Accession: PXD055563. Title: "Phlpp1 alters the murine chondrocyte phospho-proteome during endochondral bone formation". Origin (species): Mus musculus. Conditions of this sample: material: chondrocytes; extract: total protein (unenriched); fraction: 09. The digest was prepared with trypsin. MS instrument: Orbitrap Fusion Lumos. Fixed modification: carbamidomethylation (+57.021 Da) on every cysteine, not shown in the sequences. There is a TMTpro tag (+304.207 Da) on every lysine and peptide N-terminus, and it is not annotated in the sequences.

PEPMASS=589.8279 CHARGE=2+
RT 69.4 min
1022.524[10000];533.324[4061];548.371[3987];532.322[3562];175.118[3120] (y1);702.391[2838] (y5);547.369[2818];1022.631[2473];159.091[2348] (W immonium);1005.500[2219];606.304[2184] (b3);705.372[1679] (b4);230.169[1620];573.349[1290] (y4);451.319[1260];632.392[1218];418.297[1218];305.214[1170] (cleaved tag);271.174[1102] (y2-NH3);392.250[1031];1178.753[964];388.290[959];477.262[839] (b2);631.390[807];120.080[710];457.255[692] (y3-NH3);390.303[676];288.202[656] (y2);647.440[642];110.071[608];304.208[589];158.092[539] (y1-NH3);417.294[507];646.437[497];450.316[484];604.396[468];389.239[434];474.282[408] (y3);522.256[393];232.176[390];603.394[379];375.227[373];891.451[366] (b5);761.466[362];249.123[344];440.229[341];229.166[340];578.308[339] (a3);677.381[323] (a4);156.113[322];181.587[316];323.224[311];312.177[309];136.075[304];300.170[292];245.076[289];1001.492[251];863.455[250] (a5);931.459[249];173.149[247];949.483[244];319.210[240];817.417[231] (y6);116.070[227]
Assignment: GDEVWLR
Probability correct: 0.99
Modified residues: only the fixed ones; Elemental formula: C47[13C]7H84N12[15N]2O15; Share of listed intensity explained: 29%; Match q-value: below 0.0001; Protein: Complement C1q tumor necrosis factor-related protein 3 (C1qtnf3, Q9ES30); Protein positions: 215-221; Residues whose order the peaks leave open: none